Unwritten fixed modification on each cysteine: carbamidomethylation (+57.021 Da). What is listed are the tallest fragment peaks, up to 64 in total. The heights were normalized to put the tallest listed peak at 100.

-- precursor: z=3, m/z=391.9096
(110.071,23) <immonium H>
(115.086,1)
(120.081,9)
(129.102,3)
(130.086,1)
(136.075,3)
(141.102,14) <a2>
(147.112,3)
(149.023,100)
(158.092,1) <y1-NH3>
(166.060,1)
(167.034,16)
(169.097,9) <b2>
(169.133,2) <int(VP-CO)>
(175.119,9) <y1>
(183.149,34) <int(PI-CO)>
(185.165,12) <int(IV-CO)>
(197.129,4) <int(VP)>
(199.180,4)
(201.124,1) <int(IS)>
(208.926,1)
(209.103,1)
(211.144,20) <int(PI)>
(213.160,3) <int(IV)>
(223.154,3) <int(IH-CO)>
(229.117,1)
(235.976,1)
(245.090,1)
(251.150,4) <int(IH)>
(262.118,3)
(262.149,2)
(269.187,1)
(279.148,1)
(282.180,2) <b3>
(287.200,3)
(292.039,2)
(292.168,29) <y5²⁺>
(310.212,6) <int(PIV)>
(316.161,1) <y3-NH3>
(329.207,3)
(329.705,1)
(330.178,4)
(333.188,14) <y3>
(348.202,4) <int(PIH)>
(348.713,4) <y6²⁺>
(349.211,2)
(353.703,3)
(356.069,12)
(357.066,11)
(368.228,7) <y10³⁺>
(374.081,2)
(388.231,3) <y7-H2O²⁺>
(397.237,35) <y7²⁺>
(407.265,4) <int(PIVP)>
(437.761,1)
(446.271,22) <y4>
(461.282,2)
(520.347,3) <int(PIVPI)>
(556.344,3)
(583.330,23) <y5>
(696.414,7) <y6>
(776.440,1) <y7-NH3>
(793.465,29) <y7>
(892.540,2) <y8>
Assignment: APIVPIHISAR
Match probability: 99%
Mods: none | Elemental formula: C54H92N16O13 | Explained intensity: 62% | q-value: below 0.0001 | Residues whose order the peaks leave open: S9-A10

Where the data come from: Peptides were produced with trypsin as the protease. Instrument: Q Exactive, HCD.